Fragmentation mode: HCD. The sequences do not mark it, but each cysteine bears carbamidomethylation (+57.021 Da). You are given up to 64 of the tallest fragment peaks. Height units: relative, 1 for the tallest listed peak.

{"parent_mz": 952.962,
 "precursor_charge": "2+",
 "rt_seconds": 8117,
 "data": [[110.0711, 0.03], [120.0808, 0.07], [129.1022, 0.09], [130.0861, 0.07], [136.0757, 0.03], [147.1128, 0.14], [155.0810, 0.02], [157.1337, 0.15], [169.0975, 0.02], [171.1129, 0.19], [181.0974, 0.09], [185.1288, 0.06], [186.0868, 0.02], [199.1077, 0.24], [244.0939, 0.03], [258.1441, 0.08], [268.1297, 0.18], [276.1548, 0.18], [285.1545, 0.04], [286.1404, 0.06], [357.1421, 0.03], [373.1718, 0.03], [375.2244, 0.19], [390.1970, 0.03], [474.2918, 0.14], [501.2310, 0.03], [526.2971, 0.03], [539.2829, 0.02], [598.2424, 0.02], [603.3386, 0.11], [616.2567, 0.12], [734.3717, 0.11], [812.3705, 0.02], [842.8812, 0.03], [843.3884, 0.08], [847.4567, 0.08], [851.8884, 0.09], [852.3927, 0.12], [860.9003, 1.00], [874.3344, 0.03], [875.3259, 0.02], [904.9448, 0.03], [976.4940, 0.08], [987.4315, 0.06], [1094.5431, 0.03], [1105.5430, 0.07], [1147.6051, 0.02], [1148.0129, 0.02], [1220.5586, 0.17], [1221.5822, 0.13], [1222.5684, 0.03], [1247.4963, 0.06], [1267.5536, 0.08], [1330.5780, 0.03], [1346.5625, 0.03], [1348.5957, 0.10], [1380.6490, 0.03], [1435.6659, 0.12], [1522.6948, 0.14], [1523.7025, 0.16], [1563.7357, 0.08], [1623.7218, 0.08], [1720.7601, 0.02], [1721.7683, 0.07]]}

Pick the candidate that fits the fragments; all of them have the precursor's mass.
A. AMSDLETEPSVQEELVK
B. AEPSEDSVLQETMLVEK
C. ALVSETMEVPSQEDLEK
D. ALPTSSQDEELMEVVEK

D, namely ALPTSSQDEELMEVVEK. For the b and y ions, the match counts are 1 for A, 3 for B, 4 for C and 16 for D.

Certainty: confident
Fragment annotation:
147.1128	y1
276.1548	y2
375.2244	y3
474.2918	y4
603.3386	y5
734.3717	y6
847.4567	y7
976.4940	y8
1105.5430	y9
1220.5586	y10
1435.6659	y12
1522.6948	y13
1623.7218	y14
812.3705	y14++
860.9003	y15++
185.1288	b2
129.1022	y1-H2O
130.0861	y1-NH3
258.1441	y2-H2O
851.8884	y15-H2O++
852.3927	y15-NH3++
539.2829	b6-H2O
157.1337	a2
171.1129	int. PT-CO
181.0974	int. PT-H2O
199.1077	int. PT
244.0939	int. QD
268.1297	int. PTS-H2O
286.1404	int. PTS
373.1718	int. PTSS
501.2310	int. PTSSQ
616.2567	int. PTSSQD
1523.7025	y13 M+1